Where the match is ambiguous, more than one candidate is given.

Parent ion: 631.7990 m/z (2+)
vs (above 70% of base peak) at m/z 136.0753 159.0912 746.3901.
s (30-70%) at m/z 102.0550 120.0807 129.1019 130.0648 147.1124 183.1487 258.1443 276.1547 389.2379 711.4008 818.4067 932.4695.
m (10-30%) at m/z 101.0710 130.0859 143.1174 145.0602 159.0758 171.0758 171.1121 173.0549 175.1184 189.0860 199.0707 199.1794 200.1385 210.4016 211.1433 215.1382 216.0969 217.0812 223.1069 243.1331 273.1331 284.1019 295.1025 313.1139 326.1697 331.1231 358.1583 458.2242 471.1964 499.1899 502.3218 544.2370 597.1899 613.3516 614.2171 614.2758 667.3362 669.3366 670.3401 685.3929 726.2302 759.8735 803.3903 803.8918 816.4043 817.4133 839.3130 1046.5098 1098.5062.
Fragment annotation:
- y1, 147.11
- y2, 276.15
- y3, 389.24
- y4, 502.32
- y6, 746.39
- y7, 932.47
- y8, 1046.51
- b2, 217.08
- b3, 331.12
- y1-H2O, 129.10
- y1-NH3, 130.09
- y2-H2O, 258.14
- y5-H2O, 613.35
- y7-NH3 2+, 458.22
- b2-H2O, 199.07
- b3-H2O, 313.11
- b4-H2O, 499.19
- b5-H2O, 614.22
- a1, 102.06
- a2, 189.09
- int(EL-CO), 215.14
- int(EL), 243.13
- int(DEL), 358.16
- int(WDEL), 544.24
- immonium W, 159.09
Putative IDs:
1. ESNWDELIEK (confidence 99%)
Formula: C55H83N13O21 | Precursor error: +0.6 ppm | Matched intensity: 49% | Bond coverage: 7 of 9 | Measured neutral mass: 1261.583 Da | Residues whose order the peaks leave open: E1-S2, D5-E6

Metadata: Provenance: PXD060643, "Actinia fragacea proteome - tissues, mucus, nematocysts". This sample is of Actinia fragacea origin. Sample details: material: nematocysts; extract: SDT buffer protein extract, trypsin digest. Protease: trypsin. The measurements were made on Q Exactive HF.